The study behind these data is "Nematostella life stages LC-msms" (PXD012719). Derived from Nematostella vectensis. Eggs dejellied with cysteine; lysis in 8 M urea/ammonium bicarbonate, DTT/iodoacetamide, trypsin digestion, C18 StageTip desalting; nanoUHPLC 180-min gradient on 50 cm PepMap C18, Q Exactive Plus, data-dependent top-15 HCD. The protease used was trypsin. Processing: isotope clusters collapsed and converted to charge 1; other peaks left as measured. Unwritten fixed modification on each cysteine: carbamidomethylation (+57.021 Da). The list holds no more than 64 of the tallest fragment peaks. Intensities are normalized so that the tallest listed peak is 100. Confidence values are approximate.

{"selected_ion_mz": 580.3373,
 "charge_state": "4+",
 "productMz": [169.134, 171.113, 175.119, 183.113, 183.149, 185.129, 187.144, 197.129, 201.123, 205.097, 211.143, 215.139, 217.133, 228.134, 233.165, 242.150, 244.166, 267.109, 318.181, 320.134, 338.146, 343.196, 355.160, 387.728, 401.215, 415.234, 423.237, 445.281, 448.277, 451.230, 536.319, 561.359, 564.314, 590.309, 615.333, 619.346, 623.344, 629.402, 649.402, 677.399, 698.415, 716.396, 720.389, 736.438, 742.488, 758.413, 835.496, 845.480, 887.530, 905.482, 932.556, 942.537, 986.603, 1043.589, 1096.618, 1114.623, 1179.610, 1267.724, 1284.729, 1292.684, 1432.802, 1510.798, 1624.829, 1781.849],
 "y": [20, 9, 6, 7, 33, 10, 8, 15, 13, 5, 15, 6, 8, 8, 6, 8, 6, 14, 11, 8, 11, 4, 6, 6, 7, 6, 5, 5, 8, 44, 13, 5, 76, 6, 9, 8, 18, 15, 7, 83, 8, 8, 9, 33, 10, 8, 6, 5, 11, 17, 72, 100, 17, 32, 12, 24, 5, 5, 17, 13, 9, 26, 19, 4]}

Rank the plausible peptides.
HEAIILPLFGIATPFHISTIK
Estimated confidence: confident, 99%

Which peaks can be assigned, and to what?
942.537 (y_8), 677.399 (b_6), 564.314 (b_5), 451.230 (b_4), 183.149 (internal LP-CO), 1043.589 (y_9), 1114.623 (y_10), 1284.729 (y_12), 211.143 (internal LP), 197.129 (internal TI-H2O), 267.109 (b_2), 536.319 (a_5), 201.123 (internal IS), 1096.618 (y_10-H2O), 338.146 (b_3), 887.530 (b_8), 318.181 (internal LFG), 185.129 (internal AI), 171.113 (internal GI), 242.150 (internal GIA), 448.277 (y_4), 698.415 (y_6), 320.134 (b_3-H2O), 716.396 (y_13²⁺), 187.144 (internal TI-CO), 183.113 (internal IS-H2O), 649.402 (a_6), 387.728 (b_7²⁺), 415.234 (internal PLFG), 215.139 (internal TI), 423.237 (a_4), 205.097 (internal FG), 561.359 (y_5), 845.480 (y_7), 343.196 (internal GIAT)